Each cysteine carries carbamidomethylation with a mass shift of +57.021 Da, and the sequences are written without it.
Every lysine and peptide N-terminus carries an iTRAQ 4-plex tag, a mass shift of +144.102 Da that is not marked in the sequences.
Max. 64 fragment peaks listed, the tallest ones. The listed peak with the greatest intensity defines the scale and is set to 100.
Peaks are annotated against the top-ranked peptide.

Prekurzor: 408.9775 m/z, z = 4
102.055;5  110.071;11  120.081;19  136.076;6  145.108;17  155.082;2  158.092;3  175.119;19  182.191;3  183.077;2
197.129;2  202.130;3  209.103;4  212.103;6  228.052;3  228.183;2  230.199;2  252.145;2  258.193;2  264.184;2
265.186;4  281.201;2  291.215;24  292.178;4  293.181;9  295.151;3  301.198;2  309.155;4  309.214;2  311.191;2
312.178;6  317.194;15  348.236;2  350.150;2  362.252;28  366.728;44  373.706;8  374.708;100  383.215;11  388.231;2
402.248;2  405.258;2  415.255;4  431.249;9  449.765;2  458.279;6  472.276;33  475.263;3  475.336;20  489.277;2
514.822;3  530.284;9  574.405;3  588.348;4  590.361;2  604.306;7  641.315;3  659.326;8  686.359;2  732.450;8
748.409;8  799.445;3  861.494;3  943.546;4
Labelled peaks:
ion	m/z
imm. E	102.055
imm. H	110.071
imm. F	120.081
tag ion	145.108
y1-NH3	158.092
y1	175.119
int AH	209.103
y2-NH3	295.151
y2	312.178
b3²⁺	317.194
b4²⁺	374.708
y3	383.215
int KD	388.231
b5²⁺	431.249
y4	530.284
y5-H2O	641.315
y5	659.326
b4	748.409
b5	861.494
Top candidate: TKDDIIEFAHR
P(correct): 99%
Molecular formula: C67[13C]6H117N19[15N]2O21; Precursor error: -4.0 ppm; Matched intensity: 47%; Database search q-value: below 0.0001; Protein's organism: Mus musculus; Order not shown by the fragments: T1-D3

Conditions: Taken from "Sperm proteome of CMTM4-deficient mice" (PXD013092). Taxonomy: Mus musculus. Experimental condition: material: sperm; itraq mix: Cmtm4 knockout and wild type. The proteins underwent trypsin digestion. Data acquired on Q Exactive.